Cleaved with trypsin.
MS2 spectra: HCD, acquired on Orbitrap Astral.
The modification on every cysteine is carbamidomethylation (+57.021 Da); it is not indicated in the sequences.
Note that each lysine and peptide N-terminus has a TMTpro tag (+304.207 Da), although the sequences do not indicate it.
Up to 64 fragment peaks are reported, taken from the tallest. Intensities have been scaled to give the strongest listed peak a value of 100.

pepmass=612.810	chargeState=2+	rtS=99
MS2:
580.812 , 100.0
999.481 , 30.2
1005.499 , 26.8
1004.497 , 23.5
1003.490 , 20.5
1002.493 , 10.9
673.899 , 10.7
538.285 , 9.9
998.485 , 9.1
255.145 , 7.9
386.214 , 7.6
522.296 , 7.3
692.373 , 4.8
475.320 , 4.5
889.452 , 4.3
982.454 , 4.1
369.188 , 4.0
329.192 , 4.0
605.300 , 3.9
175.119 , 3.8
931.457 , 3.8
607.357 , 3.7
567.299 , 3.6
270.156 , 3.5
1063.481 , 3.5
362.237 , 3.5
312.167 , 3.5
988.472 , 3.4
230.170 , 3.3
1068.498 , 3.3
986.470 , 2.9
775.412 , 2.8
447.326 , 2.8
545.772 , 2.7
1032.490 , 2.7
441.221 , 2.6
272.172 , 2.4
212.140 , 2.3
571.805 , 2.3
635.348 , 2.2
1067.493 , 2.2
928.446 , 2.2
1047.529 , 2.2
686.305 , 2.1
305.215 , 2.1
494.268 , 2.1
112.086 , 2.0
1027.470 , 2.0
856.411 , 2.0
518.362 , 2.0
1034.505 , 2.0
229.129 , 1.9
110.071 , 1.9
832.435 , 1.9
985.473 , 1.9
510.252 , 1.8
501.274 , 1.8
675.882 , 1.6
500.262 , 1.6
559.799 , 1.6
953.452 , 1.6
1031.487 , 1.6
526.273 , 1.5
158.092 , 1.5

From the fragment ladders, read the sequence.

Precursor: m/z 612.810; charge: 2+; neutral mass: 1223.605 Da.

y series, C-terminal residue first, counted from water plus a proton (19.018):
y1 175.119: +156.101 = R
y2 272.172: +97.053 = P
y3 329.192: +57.020 = G
y4 386.214: +57.022 = G
Last y ion to whole peptide (MH+): 838.40 = a gap that this step does not resolve

b series, read from the N-terminus, starting from a proton (1.007):
b1 362.237: +361.230 = G with the terminal +304.21
b2 475.320: +113.083 = L/I
b3 635.348: +160.028 = C(+57.02)
b4 692.373: +57.025 = G
b(n) 953.452: +261.079 = a gap that may be C(+57.02) + T, or M(+15.99) + N (this step gives no order)
Last b ion to MH+ minus water: 253.15 = a gap that may be P + R (this step gives no order)

Across the two ladders, b 692.373 to the complement of y 386.214: 147.03 = M(+15.99)

The match is GLCGM[+15.9949]GGPR (calculated mass 1223.608 Da). Telling L from I takes more than these masses.

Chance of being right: 0.99
Marked peaks: 580.81 [p-CH4SO++]; 255.15 [y2-NH3]; 386.21 [y4]; 692.37 [b4]; 475.32 [b2]; 889.45 [b7-CH4SO]; 369.19 [y4-NH3]; 329.19 [y3]; 175.12 [y1]; 607.36 [a3]; 362.24 [b1]; 312.17 [y3-NH3]; 775.41 [b5-CH4SO]; 447.33 [a2]; 1032.49 [b8-H2O]; 272.17 [y2]; 635.35 [b3]; 686.31 [y7-CH4SO]; 305.22 [cleaved tag]; 112.09 [R-NH3 immonium]; 832.44 [b6-CH4SO]; 953.45 [b7]; 526.27 [y6-CH4SO]; 158.09 [y1-NH3]